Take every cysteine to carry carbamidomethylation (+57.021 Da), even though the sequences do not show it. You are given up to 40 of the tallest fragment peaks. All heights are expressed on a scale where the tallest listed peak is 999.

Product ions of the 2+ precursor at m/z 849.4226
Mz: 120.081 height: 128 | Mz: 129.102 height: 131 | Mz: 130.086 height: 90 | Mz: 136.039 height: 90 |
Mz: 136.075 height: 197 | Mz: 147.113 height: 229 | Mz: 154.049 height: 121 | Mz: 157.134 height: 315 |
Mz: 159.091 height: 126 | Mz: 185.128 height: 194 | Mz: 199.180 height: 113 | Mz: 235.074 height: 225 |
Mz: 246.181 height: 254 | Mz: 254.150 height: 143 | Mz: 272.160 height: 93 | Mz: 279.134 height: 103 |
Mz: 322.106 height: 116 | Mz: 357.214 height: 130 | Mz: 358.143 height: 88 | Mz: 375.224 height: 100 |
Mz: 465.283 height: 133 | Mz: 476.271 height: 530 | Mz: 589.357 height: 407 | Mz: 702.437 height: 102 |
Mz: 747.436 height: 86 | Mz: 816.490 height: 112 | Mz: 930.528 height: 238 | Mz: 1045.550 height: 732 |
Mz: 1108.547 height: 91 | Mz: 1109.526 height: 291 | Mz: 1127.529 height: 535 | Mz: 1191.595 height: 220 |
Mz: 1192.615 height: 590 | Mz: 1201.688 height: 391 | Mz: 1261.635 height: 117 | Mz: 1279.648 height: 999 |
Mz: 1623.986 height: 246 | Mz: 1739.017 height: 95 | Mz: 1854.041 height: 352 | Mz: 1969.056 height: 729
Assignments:
mz,ion
147.113,y1+
246.181,y2+
375.224,y3+
476.271,y4+
589.357,y5+
702.437,y6+
816.490,y7+
930.528,y8+
1045.550,y9+
1192.615,y10+
1279.648,y11+
185.128,b2+
272.160,b3+
129.102,y1-H2O+
130.086,y1-NH3+
357.214,y3-H2O+
1261.635,y11-H2O+
254.150,b3-H2O+
157.134,a2+
235.074,int SM(+15.99)
322.106,int SM(+15.99)S
120.081,immonium F
Proposed peptide: ALSM(+15.99)SFDNNLLTEVK
Posterior probability: 99%
Modifications: oxidation on M4
Elemental formula: C73H120N18O26S
Bonds covered: 13 of 14
Neutral mass: 1696.831 Da
Order not shown by the fragments: A1-L2

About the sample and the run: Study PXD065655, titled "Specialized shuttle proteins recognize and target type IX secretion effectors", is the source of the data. The sample was prepared from Flavobacterium johnsoniae. Digestion was done with trypsin. Instrument | Q Exactive Plus. Peaks come from MaxQuant's processed lists, in which most multiply charged fragments are given as 1+.